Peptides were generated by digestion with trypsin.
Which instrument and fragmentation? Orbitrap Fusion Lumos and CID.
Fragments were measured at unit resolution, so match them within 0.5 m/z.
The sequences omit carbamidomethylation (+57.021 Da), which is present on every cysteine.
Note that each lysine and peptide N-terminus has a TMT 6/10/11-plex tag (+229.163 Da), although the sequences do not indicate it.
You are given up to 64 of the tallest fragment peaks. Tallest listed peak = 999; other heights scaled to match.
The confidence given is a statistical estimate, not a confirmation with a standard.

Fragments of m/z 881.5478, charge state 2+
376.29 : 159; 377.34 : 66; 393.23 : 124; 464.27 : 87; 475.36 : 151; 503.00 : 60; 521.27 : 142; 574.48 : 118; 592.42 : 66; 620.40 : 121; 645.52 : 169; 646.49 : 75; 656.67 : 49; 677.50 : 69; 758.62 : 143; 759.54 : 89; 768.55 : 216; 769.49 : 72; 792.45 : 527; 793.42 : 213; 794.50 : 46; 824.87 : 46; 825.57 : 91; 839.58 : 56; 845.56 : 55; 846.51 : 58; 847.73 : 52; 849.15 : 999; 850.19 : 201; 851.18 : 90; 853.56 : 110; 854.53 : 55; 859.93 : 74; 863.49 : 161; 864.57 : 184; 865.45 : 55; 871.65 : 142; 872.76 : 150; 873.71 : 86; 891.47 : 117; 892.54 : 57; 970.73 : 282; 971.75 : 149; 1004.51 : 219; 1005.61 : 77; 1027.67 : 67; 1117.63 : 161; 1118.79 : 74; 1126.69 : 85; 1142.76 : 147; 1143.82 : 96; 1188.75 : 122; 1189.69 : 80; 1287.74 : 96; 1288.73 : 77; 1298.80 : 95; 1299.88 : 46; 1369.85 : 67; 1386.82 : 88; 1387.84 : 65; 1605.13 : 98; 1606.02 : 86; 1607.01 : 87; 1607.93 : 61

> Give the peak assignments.
376.29 [y1]; 393.23 [b1]; 464.27 [b2]; 475.36 [y2]; 521.27 [b3]; 574.48 [y3]; 592.42 [a4]; 620.40 [b4]; 645.52 [y4]; 646.49 [y4 iso1]; 677.50 [b5]; 758.62 [y5]; 759.54 [y5 iso1]; 792.45 [b6]; 793.42 [b6 iso1]; 863.49 [a7]; 871.65 [y6]; 872.76 [p-H2O²⁺]; 891.47 [b7]; 892.54 [b7 iso1]; 970.73 [y7]; 971.75 [y7 iso1]; 1004.51 [b8]; 1005.61 [b8 iso1]; 1117.63 [b9]; 1118.79 [b9 iso1]; 1142.76 [y9]; 1143.82 [y9 iso1]; 1188.75 [b10]; 1189.69 [b10 iso1]; 1287.74 [b11]; 1288.73 [b11 iso1]; 1298.80 [y11]; 1299.88 [y11 iso1]; 1369.85 [y12]; 1386.82 [b12]; 1387.84 [b12 iso1]

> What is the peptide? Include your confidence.
YAGVGDVIIAVVK [confident, 99%]

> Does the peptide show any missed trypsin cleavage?
Zero missed sites.